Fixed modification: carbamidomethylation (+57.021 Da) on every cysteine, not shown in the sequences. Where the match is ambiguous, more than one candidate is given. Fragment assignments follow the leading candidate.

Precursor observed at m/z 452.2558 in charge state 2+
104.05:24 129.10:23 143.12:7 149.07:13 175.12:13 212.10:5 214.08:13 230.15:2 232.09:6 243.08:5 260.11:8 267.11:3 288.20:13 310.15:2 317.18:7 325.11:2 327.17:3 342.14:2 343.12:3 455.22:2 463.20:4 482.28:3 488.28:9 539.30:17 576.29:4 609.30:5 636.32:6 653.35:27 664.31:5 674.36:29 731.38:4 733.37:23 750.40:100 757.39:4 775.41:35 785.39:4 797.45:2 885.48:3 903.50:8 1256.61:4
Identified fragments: {"y1": 175.12, "b2": 230.15, "y2": 288.20, "y4": 488.28, "y5": 674.36, "y6-H2O": 757.39, "y6": 775.41, "precursor": 903.50}
Plausible peptides:
1) KTWAEIR	99%
PTMs: none
Matched intensity: 25%
Bond coverage: 5 of 6

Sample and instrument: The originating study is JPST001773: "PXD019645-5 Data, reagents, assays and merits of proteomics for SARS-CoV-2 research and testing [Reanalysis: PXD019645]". The protease here was trypsin. The mass spectrometer used for acquisition was Orbitrap Fusion Lumos.